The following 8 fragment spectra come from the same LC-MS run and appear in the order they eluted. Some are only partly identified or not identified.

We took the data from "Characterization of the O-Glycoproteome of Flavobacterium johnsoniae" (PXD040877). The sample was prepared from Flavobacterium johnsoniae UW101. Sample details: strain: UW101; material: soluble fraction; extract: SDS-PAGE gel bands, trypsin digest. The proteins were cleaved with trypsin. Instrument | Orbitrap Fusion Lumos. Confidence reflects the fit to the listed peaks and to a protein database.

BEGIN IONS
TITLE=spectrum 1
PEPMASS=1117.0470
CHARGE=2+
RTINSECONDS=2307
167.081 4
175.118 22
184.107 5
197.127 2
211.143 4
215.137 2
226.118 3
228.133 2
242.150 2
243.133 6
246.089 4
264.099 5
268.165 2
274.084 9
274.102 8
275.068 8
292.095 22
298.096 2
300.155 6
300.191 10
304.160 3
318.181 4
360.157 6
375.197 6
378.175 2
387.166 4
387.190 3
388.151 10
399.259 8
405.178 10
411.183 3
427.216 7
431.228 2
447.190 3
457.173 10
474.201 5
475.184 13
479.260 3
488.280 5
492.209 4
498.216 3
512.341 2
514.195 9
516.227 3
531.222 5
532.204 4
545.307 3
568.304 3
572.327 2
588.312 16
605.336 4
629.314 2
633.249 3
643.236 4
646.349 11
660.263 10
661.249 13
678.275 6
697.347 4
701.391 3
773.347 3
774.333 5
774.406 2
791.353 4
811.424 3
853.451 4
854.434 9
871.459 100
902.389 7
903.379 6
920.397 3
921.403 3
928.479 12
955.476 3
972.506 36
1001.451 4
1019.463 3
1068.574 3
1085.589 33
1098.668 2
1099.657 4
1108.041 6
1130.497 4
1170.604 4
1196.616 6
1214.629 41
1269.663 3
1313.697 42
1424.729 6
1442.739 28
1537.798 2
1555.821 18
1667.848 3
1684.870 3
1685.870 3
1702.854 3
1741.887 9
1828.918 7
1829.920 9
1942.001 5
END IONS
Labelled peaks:
* 175.118 = y1
* 304.160 = y2
* 375.197 = y3
* 488.280 = y4
* 646.349 = y6
* 774.406 = y7
* 871.459 = y8
* 972.506 = y9
* 1085.589 = y10
* 1214.629 = y11
* 1313.697 = y12
* 1442.739 = y13
* 1555.821 = y14
* 1684.870 = y15
* 1741.887 = y16
* 1828.918 = y17
* 1942.001 = y18
* 292.095 = b2
* 405.178 = b3
* 492.209 = b4
* 678.275 = b6
* 791.353 = b7
* 920.397 = b8
* 1019.463 = b9
* 853.451 = y8-H2O
* 854.434 = y8-NH3
* 955.476 = y9-NH3
* 1196.616 = y11-H2O
* 1424.729 = y13-H2O
* 1667.848 = y15-NH3
* 274.084 = b2-H2O
* 275.068 = b2-NH3
* 387.166 = b3-H2O
* 388.151 = b3-NH3
* 474.201 = b4-H2O
* 475.184 = b4-NH3
* 531.222 = b5-H2O
* 532.204 = b5-NH3
* 660.263 = b6-H2O
* 661.249 = b6-NH3
* 773.347 = b7-H2O
* 774.333 = b7-NH3
* 902.389 = b8-H2O
* 903.379 = b8-NH3
* 1001.451 = b9-H2O
* 1130.497 = b10-H2O
* 264.099 = a2
* 1108.041 = parent-H2O^2
* 197.127 = internal LT-H2O
* 215.137 = internal LT
* 226.118 = internal PQ
* 243.133 = internal EL
* 274.102 = internal SGE
* 300.155 = internal GEL
* 568.304 = internal PQGTLA
* 1685.870 = y15 iso1
* 1829.920 = y17 iso1
Likeliest peptide: QM[Dioxidation]LSGELEVELTPQGTLAER (confidence 90%)
Matched intensity: 77%
Order taken from the database: Q1-M2, G15-T16

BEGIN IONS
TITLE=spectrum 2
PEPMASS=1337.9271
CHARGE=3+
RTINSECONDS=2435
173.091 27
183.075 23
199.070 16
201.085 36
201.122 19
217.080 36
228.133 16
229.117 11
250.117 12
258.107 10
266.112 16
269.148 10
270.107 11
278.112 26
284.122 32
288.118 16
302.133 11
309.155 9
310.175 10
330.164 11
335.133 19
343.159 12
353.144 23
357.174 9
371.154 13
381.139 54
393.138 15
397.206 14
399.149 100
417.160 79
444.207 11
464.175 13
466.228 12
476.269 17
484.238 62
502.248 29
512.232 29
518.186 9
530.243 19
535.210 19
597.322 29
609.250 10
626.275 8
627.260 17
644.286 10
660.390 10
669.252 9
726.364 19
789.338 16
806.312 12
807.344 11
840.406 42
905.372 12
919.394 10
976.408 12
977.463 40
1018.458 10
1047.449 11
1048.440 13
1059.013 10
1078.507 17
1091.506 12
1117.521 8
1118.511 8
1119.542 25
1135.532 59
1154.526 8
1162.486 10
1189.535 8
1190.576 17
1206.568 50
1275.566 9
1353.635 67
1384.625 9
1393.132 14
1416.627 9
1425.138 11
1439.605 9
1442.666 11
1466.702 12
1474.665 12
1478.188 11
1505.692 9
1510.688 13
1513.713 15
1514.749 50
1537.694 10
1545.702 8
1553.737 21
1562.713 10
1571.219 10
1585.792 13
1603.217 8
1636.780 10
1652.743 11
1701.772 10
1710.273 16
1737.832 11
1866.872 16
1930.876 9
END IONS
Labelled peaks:
* 310.175 = y2
* 397.206 = y3
* 484.238 = y4
* 597.322 = y5
* 726.364 = y6
* 840.406 = y7
* 977.463 = y8
* 1078.507 = y9
* 1135.532 = y10
* 1206.568 = y11
* 1353.635 = y12
* 1930.876 = y17
* 1425.138 = y24^2
* 1474.665 = y25^2
* 1545.702 = y27^2
* 1603.217 = y28^2
* 201.085 = b2
* 302.133 = b3
* 417.160 = b4
* 530.243 = b5
* 644.286 = b6
* 807.344 = b7
* 466.228 = y4-H2O
* 1117.521 = y10-H2O
* 1118.511 = y10-NH3
* 1189.535 = y11-NH3
* 1636.780 = y15-CH4SO
* 1737.832 = y16-CH4SO
* 1866.872 = y17-CH4SO
* 1393.132 = y24-CH4SO^2
* 1416.627 = y24-NH3^2
* 1442.666 = y25-CH4SO^2
* 1513.713 = y27-CH4SO^2
* 1571.219 = y28-CH4SO^2
* 183.075 = b2-H2O
* 284.122 = b3-H2O
* 399.149 = b4-H2O
* 512.232 = b5-H2O
* 626.275 = b6-H2O
* 627.260 = b6-NH3
* 789.338 = b7-H2O
* 976.408 = b17-NH3^2
* 173.091 = a2
* 502.248 = a5
* 199.070 = internal TD-H2O
* 201.122 = internal SI
* 217.080 = internal TD
* 228.133 = internal IN
* 229.117 = internal DI
* 250.117 = internal NY-CO
* 258.107 = internal DAA
* 270.107 = internal ATD-H2O
* 278.112 = internal NY
* 288.118 = internal ATD
* 330.164 = internal TDI
* 343.159 = internal DIN
* 357.174 = internal NEL
* 393.138 = internal NYD
* 444.207 = internal TDIN
* 464.175 = internal NYDA
Likeliest peptide: EATDINYDAAVNYM[Dioxidation]LDHIETM[Oxidation]SIFAGTHNELSSYK (confidence 85%) / none of these (confidence 15%)
Matched intensity: 69%
Order taken from the database: E1-A2, N12-I18, E19-I23, Y34-K35

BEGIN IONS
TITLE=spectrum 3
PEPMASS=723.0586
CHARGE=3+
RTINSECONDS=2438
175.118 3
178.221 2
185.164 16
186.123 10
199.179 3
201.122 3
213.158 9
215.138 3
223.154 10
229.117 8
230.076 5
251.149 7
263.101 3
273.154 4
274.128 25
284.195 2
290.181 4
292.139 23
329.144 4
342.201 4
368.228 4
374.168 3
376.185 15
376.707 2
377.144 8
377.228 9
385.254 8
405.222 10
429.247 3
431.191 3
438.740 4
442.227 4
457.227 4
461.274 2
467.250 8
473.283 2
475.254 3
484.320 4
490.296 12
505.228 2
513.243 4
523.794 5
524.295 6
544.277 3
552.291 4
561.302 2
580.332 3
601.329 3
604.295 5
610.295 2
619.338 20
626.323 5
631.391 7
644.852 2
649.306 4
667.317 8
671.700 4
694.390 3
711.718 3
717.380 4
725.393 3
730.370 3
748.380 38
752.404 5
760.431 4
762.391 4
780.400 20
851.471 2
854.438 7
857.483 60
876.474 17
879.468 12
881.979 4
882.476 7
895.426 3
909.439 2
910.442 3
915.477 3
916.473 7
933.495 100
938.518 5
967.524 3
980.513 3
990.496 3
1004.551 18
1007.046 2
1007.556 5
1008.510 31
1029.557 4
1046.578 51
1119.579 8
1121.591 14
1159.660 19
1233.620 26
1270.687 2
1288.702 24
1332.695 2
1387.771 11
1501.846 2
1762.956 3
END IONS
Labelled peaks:
* 290.181 = y2
* 490.296 = y4
* 619.338 = y5
* 748.380 = y6
* 876.474 = y7
* 438.740 = y7^2
* 933.495 = y8
* 467.250 = y8^2
* 1046.578 = y9
* 523.794 = y9^2
* 1159.660 = y10
* 580.332 = y10^2
* 1288.702 = y11
* 644.852 = y11^2
* 1387.771 = y12
* 694.390 = y12^2
* 1762.956 = y15
* 881.979 = y15^2
* 938.518 = y16^2
* 1007.046 = y17^2
* 671.700 = y17^3
* 292.139 = b3
* 405.222 = b4
* 552.291 = b5
* 667.317 = b6
* 780.400 = b7
* 879.468 = b8
* 1008.510 = b9
* 1121.591 = b10
* 561.302 = b10^2
* 186.123 = y1-NH3
* 273.154 = y2-NH3
* 601.329 = y5-H2O
* 730.370 = y6-H2O
* 915.477 = y8-H2O
* 916.473 = y8-NH3
* 1029.557 = y9-NH3
* 1270.687 = y11-H2O
* 274.128 = b3-H2O
* 649.306 = b6-H2O
* 762.391 = b7-H2O
* 990.496 = b9-H2O
* 377.228 = a4
* 524.295 = a5
* 752.404 = a7
* 851.471 = a8
* 980.513 = a9
* 717.380 = parent-NH3^3
* 185.164 = internal IV-CO
* 201.122 = internal TV
* 213.158 = internal IV
* 223.154 = internal HL-CO
* 229.117 = internal DI
* 251.149 = internal HL
* 263.101 = internal FD
* 284.195 = internal IIG
* 342.201 = internal IVE
* 376.185 = internal LFD
* 457.227 = internal DIVE
* 475.254 = internal FDIV
* 513.243 = internal HLFD
* 610.295 = internal PHLFD
* 882.476 = y15^2 iso1
Likeliest peptide: GPHLFDIVEIIGKEETVSR[Dimethyl] (confidence 85%) / none of these (confidence 15%)
Matched intensity: 74%
Order taken from the database: G1-P2, T16-V17, S18-R19

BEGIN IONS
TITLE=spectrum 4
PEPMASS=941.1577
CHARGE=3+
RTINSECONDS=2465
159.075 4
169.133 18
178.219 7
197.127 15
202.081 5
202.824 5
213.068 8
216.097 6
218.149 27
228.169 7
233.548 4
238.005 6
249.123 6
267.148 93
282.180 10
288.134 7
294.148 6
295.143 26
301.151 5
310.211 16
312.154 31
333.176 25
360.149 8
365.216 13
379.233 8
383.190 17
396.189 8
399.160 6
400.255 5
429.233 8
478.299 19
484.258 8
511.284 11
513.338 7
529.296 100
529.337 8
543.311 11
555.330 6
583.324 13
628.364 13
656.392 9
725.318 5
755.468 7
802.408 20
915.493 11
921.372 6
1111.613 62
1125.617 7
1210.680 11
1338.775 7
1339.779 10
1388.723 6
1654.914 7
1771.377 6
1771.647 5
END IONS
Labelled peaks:
* 218.149 = y2
* 333.176 = y3
* 529.296 = y5
* 628.364 = y6
* 802.408 = y7
* 915.493 = y8
* 1111.613 = y10
* 1210.680 = y11
* 1338.775 = y12
* 295.143 = b2
* 396.189 = b3
* 511.284 = y5-H2O
* 267.148 = a2
* 159.075 = internal TG
* 169.133 = internal VP-CO
* 197.127 = internal VP
* 202.081 = internal SN
* 216.097 = internal NT
* 228.169 = internal VK
* 249.123 = internal FT
* 288.134 = internal LC[Propionamide]
* 301.151 = internal NSV
* 310.211 = internal PVL
* 312.154 = internal PVD
* 360.149 = internal TGSN
* 383.190 = internal PVDA
* 429.233 = internal VISE
* 484.258 = internal PVLC[Propionamide]
* 583.324 = internal PVLC[Propionamide]V
* 1339.779 = y12 iso1
Likeliest peptide: FFTGSNTNSVISEVKVPVLC[Propionamide]VPVDAK (confidence 40%) / none of these (confidence 60%)

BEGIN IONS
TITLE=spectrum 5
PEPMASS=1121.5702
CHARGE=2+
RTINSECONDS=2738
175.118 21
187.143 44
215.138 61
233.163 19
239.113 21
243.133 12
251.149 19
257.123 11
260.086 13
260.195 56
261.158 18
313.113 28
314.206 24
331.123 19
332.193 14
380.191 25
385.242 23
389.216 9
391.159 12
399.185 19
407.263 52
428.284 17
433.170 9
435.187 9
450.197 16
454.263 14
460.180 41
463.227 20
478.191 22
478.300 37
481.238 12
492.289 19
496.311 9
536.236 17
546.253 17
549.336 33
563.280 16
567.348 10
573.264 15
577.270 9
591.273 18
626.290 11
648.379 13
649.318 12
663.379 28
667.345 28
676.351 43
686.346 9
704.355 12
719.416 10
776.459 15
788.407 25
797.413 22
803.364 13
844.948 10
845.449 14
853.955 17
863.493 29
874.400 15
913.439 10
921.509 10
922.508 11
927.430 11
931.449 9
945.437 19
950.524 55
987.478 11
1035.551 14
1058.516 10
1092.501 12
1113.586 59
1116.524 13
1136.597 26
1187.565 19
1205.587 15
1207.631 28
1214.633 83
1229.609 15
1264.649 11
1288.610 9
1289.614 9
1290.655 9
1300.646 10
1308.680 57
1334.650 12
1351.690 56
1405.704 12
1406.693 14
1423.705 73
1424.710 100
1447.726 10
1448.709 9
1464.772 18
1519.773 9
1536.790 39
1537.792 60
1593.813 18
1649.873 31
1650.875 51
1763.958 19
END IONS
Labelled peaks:
* 260.195 = y2
* 407.263 = y3
* 478.300 = y4
* 549.336 = y5
* 663.379 = y6
* 776.459 = y7
* 863.493 = y8
* 950.524 = y9
* 1113.586 = y10
* 1214.633 = y11
* 1351.690 = y12
* 676.351 = y12^2
* 1464.772 = y13
* 1593.813 = y14
* 797.413 = y14^2
* 853.955 = y15^2
* 215.138 = b2
* 314.206 = b3
* 385.242 = b4
* 536.236 = b5
* 649.318 = b6
* 667.345 = y12-H2O^2
* 788.407 = y14-H2O^2
* 844.948 = y15-H2O^2
* 874.400 = b16-NH3^2
* 187.143 = a2
* 257.123 = internal NAA
* 332.193 = internal AFL
* 380.191 = internal ELH
* 435.187 = internal LVAC[Trioxidation]
* 481.238 = internal ELHT
* 845.449 = y15-H2O^2 iso1
Likeliest peptide: TLVAC[Trioxidation]LELHTYSSLNAAFLK (confidence 90%)
Matched intensity: 42%
Order taken from the database: T1-L2, L19-K20

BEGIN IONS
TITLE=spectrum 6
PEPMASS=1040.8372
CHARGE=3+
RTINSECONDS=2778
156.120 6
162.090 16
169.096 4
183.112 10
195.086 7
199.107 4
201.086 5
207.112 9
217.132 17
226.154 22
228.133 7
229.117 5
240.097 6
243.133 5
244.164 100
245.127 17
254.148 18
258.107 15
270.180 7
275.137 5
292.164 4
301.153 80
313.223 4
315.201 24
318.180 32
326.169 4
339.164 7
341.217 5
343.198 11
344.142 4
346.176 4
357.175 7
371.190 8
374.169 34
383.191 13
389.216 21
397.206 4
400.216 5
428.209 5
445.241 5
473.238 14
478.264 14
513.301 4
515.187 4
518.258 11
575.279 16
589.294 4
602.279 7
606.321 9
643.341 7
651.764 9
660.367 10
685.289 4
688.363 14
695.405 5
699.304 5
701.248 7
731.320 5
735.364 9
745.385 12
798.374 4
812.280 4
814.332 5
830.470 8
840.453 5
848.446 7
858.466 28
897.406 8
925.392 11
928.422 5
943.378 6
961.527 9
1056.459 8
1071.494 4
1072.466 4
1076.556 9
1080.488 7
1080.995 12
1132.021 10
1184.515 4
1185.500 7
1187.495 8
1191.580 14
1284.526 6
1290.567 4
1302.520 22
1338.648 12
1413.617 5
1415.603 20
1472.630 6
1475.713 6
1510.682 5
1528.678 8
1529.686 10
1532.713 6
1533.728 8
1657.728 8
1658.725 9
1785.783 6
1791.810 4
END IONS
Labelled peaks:
* 244.164 = y2
* 315.201 = y3
* 478.264 = y4
* 606.321 = y5
* 735.364 = y6
* 848.446 = y7
* 961.527 = y8
* 1076.556 = y9
* 1191.580 = y10
* 1338.648 = y11
* 1475.713 = y12
* 1132.021 = y19^2
* 318.180 = b2
* 389.216 = b3
* 518.258 = b4
* 575.279 = b5
* 688.363 = b6
* 745.385 = b7
* 858.466 = b8
* 1080.488 = b19^2
* 226.154 = y2-H2O
* 589.294 = y5-NH3
* 301.153 = b2-NH3
* 840.453 = b8-H2O
* 1071.494 = b19-H2O^2
* 162.090 = a1
* 660.367 = a6
* 830.470 = a8
* 169.096 = internal AP
* 195.086 = internal GH
* 201.086 = internal AE
* 217.132 = internal PF-CO
* 228.133 = internal GIG
* 229.117 = internal EV
* 240.097 = internal EQ-H2O
* 243.133 = internal LE
* 245.127 = internal PF
* 258.107 = internal EQ
* 341.217 = internal GIGL
* 344.142 = internal DDI
* 357.175 = internal EGIG
* 371.190 = internal LEQ
* 374.169 = internal PFE
* 473.238 = internal PFEV
* 515.187 = internal HFDD
* 602.279 = internal PFEVE
* 731.320 = internal PFEVEE
* 1080.995 = b19^2 iso1
Likeliest peptide: [Delta:H(2)C(2)]-YKAEGIGLPFEVEEGHFDDILEQYAPK (confidence 90%)
Matched intensity: 66%
Order taken from the database: Y1-K2, P9-G15, P26-K27

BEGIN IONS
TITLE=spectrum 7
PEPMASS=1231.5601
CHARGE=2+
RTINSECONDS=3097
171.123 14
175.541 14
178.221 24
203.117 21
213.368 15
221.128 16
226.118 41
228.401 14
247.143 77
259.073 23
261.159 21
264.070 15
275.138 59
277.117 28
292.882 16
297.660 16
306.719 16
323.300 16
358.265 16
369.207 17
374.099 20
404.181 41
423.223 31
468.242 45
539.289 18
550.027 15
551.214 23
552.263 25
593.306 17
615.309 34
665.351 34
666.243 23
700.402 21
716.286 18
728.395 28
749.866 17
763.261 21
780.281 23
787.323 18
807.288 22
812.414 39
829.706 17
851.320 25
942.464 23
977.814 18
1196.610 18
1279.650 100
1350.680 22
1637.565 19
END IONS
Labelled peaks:
* 423.223 = y3
* 552.263 = y4
* 665.351 = y5
* 812.414 = y6
* 1279.650 = y10
* 1350.680 = y11
* 275.138 = b2
* 404.181 = b3
* 551.214 = b4
* 666.243 = b5
* 780.281 = b6
* 851.320 = b7
* 716.286 = b6-CH4SO
* 763.261 = b6-NH3
* 787.323 = b7-CH4SO
* 247.143 = a2
* 226.118 = internal PQ
* 261.159 = internal FL
* 277.117 = internal FE
* 468.242 = internal PQLE
* 615.309 = internal PQLEF
* 728.395 = internal PQLEFL
Likeliest peptide: [Delta:H(2)C(2)]-TFEM[Oxidation]DNANFAPQLEFLEFEK (confidence 90%)
Matched intensity: 62%
Order taken from the database: T1-F2, N8-F9, P11-E14, F18-K20

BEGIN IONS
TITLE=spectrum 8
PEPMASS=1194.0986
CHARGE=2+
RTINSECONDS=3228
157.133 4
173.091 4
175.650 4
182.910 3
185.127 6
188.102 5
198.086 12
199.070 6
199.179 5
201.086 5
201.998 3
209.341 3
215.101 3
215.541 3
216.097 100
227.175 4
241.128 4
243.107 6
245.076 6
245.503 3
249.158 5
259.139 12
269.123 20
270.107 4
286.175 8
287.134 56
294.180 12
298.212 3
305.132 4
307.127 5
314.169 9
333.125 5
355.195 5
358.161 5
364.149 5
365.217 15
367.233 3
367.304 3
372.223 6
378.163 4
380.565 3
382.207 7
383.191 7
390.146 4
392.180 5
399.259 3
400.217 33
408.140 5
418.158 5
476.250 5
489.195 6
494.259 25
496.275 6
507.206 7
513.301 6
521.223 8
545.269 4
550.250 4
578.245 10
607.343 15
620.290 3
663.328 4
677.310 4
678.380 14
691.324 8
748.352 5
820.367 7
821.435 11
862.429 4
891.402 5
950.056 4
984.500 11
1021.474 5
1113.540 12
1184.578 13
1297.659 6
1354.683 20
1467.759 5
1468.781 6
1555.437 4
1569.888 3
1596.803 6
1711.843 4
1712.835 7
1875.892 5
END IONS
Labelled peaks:
* 294.180 = y2
* 365.217 = y3
* 494.259 = y4
* 607.343 = y5
* 678.380 = y6
* 821.435 = y7
* 984.500 = y8
* 1113.540 = y9
* 1184.578 = y10
* 1297.659 = y11
* 1354.683 = y12
* 1467.759 = y13
* 1596.803 = y14
* 1711.843 = y15
* 216.097 = b2
* 287.134 = b3
* 400.217 = b4
* 513.301 = b5
* 476.250 = y4-H2O
* 198.086 = b2-H2O
* 199.070 = b2-NH3
* 269.123 = b3-H2O
* 270.107 = b3-NH3
* 382.207 = b4-H2O
* 383.191 = b4-NH3
* 496.275 = b5-NH3
* 188.102 = a2
* 259.139 = a3
* 372.223 = a4
* 157.133 = internal AI-CO
* 173.091 = internal TA
* 185.127 = internal AI
* 199.179 = internal IL-CO
* 201.086 = internal AE
* 215.101 = internal E[Methyl]A
* 227.175 = internal IL
* 245.076 = internal DE
* 286.175 = internal TAI
* 298.212 = internal AIL
* 307.127 = internal YE[Methyl]
* 314.169 = internal LAE
* 358.161 = internal DEL
* 364.149 = internal AEY
* 378.163 = internal YE[Methyl]A
* 392.180 = internal LYD
* 399.259 = internal TAIL
* 408.140 = internal YDE
* 507.206 = internal AEYE[Methyl]
* 521.223 = internal LYDE
* 1712.835 = y15 iso1
Likeliest peptide: NTAILYDELGLAEYE[Methyl]AIEAFK (confidence 90%)
Matched intensity: 78%
Order taken from the database: N1-T2, F20-K21